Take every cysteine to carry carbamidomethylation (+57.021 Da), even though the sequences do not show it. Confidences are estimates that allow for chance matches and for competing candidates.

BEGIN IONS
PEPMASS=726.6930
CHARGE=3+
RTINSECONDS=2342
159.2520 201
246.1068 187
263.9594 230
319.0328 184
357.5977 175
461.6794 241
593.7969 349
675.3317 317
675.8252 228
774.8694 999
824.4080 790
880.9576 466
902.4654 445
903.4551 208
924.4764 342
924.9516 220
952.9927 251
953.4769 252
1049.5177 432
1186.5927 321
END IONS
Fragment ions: 902.4654 y9, 1049.5177 y10 +F, 1186.5927 y11 +H, 593.7969 y11^2, 675.3317 y12^2 +Y, 774.8694 y14^2 +AQ, 824.4080 y15^2 +V, 880.9576 y16^2 +L, 924.4764 y17^2 +S, 952.9927 y18^2 +G, 246.1068 a3
Peptide matches: {"GDTGSLVAQYHFGQAGVDSLR": "90%"}
Modifications: none; Chemical formula: C94H144N28O32; Calculated monoisotopic mass: 2177.0501 Da; Precursor error: +3.2 ppm; Cleavages seen: 9 of 20

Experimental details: Digest: trypsin. MS2 spectra: HCD, acquired on Orbitrap Exploris 480.